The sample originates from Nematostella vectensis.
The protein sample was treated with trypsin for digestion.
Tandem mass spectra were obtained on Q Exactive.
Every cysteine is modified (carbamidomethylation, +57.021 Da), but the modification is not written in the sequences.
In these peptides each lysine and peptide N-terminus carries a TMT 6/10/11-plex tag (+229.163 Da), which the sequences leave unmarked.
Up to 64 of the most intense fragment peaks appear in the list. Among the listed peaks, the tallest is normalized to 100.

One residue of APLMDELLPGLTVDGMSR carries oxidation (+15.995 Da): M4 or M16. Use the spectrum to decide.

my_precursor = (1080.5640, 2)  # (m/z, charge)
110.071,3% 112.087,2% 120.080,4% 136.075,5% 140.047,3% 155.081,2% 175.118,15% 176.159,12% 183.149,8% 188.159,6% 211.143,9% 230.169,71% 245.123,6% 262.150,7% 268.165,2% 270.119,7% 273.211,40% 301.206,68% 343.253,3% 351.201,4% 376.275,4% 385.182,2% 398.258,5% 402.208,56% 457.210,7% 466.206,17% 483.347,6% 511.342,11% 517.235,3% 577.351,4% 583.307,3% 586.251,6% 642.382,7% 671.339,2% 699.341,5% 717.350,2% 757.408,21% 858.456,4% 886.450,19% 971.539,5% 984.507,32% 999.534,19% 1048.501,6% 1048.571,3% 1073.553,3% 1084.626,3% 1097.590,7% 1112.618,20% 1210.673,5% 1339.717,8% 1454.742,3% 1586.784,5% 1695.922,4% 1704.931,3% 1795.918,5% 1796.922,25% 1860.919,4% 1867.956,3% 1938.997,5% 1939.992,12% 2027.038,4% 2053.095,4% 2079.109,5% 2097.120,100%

The modified residue is M16: APLMDELLPGLTVDGM[+15.9949]SR. On the basis of b5 at 757.408, b7 at 999.534 and b8 at 1112.618, the site that fits is M16, not M4.

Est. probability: 99%
Fragment matches: 175.118 y1; 262.150 y2; 466.206 y4; 1048.501 y10; 301.206 b1; 398.258 b2; 511.342 b3; 642.382 b4; 757.408 b5; 886.450 b6; 999.534 b7; 1112.618 b8; 245.123 y2-NH3; 402.208 y4-CH4SO; 517.235 y5-CH4SO; 717.350 y7-CH4SO; 984.507 y10-CH4SO; 1097.590 y11-CH4SO; 1210.673 y12-CH4SO; 1339.717 y13-CH4SO; 1454.742 y14-CH4SO; 1795.918 y17-CH4SO; 273.211 a1; 483.347 a3; 858.456 a6; 971.539 a7; 1084.626 a8; 268.165 LPG internal; 457.210 PLMD internal; 583.307 PGLTVD internal; 586.251 PLMDE internal; 112.087 imm(R-NH3); 230.169 tag ion